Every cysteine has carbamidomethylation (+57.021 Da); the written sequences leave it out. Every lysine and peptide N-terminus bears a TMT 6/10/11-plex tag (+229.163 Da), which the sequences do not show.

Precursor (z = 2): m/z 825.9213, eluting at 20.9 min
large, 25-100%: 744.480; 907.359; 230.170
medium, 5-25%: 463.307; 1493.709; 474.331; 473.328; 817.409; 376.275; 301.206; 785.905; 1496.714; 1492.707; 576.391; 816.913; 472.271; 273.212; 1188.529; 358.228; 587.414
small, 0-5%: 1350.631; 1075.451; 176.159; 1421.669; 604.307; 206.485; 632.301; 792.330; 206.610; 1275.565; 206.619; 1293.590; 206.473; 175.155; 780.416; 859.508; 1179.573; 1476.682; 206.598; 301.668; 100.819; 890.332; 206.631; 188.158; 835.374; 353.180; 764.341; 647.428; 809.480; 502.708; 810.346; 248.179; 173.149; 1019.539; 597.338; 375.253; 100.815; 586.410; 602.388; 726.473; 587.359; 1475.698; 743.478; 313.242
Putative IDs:
1. AGNCCDPALSK - 0.99
Modifications: only the fixed ones | Calculated monoisotopic mass: 1649.8271 Da | Mass error: +0.6 ppm | Share of listed intensity explained: 69% | Backbone bonds with an ion: 10 of 10 | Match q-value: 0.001 | Source protein: Dienelactone hydrolase domain-containing protein (E8L03_17895, A0ABX6NKX3) | Protein positions: 210-220 | Protein's organism: Oceanidesulfovibrio marinus | Observed mass: 1649.828 Da | Specificity: one end was not made by the enzyme | Stretches of unproven order: none
Labelled peaks: 230.170: whole tag | 273.212: a1+ | 301.206: b1+ | 358.228: b2+ | 376.275: y1+ | 463.307: y2+ | 472.271: b3+ | 576.391: y3+ | 604.307: a4+ | 632.301: b4+ | 647.428: y4+ | 726.473: y5-H2O+ | 744.480: y5+ | 764.341: a5+ | 792.330: b5+ | 816.913: p-H2O++ | 817.409: p-NH3++ | 859.508: y6+ | 890.332: b6-NH3+ | 907.359: b6+ | 1019.539: y7+ | 1075.451: b8+ | 1179.573: y8+ | 1188.529: b9+ | 1275.565: b10+ | 1350.631: y10+

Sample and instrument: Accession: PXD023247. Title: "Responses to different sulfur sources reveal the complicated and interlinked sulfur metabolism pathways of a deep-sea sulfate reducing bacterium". The material is from Oceanidesulfovibrio marinus. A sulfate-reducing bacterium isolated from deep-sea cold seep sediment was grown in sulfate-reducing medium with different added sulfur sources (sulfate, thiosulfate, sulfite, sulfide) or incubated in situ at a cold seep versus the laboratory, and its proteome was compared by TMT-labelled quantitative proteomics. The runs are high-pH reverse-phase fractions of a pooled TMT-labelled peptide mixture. Experimental condition: run type: fraction series; strain: CS1; material: cells. Digested with trypsin. These are HCD spectra acquired on Q Exactive Plus.